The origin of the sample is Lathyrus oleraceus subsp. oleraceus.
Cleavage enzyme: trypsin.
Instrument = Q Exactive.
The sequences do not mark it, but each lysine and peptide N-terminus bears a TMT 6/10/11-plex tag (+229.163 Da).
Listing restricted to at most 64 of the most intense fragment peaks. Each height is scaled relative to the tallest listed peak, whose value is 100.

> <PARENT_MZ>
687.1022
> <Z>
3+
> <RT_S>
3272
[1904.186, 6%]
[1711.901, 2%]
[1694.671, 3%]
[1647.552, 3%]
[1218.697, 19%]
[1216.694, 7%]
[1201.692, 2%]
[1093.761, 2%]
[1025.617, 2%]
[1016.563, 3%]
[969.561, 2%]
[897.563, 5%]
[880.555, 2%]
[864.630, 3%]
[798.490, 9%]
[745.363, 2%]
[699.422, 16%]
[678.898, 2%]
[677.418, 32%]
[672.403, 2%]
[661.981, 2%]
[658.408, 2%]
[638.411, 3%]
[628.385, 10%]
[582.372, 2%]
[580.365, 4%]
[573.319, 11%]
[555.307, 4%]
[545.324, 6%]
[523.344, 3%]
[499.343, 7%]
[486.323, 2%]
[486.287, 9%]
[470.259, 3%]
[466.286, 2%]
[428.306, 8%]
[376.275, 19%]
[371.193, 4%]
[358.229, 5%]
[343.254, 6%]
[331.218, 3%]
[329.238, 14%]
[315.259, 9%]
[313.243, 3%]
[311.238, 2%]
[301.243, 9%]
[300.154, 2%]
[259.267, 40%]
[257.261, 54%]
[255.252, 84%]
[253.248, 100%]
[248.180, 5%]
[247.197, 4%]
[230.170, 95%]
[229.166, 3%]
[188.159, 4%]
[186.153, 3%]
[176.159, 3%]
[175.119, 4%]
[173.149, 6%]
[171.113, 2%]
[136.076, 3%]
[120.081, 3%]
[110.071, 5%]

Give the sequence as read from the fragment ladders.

From precursor m/z 687.1022 and charge 3+, the neutral mass comes to 2058.285 Da.

y ladder (C-terminus first), start = water + proton (19.018):
y1 376.275: +357.257 = K(+229.16)
y2 523.344: +147.069 = F
y3 580.365: +57.021 = G
y4 677.418: +97.053 = P
Delta mass, final y ion to intact peptide (MH+): 1381.87 = a gap, left open

b series, read from the N-terminus, beginning at a proton (1.007):
b1 329.238: +328.231 = V with the terminal +229.16
b2 428.306: +99.068 = V
b3 499.343: +71.037 = A
b4 628.385: +129.042 = E
b5 699.422: +71.037 = A
b6 798.490: +99.068 = V
b7 897.563: +99.073 = V
b8 1025.617: +128.054 = Q

From b 1025.617, y 677.418 and the neutral mass: 357.26 = K(+229.16)

The matched sequence, VVAEAVVQKPGFK, has a theoretical mass of 2058.281 Da.

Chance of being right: 0.99
Identified fragments:
230.170,cleaved tag
677.418,y4
376.275,y1
699.422,b5
329.238,b1
628.385,b4
798.490,b6
301.243,a1
428.306,b2
499.343,b3
897.563,b7
580.365,y3
371.193,int VAEA
120.081,immonium F
523.344,y2
1025.617,b8
300.154,int VAE